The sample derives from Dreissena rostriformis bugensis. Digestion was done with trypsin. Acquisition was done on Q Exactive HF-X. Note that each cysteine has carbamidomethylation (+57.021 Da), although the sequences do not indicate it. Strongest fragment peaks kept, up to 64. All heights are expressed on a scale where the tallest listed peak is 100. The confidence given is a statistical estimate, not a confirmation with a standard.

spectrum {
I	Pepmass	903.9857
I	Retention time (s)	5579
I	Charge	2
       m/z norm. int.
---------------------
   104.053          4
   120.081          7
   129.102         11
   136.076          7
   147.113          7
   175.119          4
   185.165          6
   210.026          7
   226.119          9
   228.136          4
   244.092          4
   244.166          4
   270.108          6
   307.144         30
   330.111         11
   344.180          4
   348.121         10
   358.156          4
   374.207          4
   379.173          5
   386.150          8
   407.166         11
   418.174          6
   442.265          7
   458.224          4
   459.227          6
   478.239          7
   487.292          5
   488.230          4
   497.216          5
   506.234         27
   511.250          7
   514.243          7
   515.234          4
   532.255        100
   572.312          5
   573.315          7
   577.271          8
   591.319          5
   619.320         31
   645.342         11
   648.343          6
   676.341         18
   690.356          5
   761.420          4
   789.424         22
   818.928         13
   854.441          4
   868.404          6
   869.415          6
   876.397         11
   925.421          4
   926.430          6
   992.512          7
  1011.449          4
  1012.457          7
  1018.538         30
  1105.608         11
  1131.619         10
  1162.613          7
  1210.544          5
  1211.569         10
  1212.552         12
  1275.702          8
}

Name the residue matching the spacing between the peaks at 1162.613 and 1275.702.
The gap amounts to 113.089; the matching residue is leucine or isoleucine (L/I) at residue mass 113.084.

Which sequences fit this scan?
VAPGDHVIPLYIPQCK (99%)

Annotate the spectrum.
y4 at 532.255, internal PGDHVI at 619.320, y2 at 307.144, y8 at 1018.538, internal PGDHV at 506.234, b8 at 789.424, b7 at 676.341, y14++ at 818.928, y1-H2O at 129.102, internal PGDH at 407.166, y5 at 645.342, y9 at 1131.619, internal PQ at 226.119, b6 at 577.271, internal PQC at 386.150, b12 at 1275.702, y1 at 147.113, imm Y at 136.076, b11 at 1162.613, y4-H2O at 514.243, internal PGD at 270.108, y3-NH3 at 418.174, a7 at 648.343, internal IPLY at 487.292, internal PLY at 374.207, y4-NH3 at 515.234, y15++ at 854.441

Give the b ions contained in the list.
b6, b7, b8, b11 and b12.

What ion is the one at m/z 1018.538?
m/z 1018.538 is y8: the last 8 residues (PLYIPQCK), charge 1+.

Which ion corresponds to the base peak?
m/z 532.255, ion y4, the last 4 residues (PQCK), charge 1+.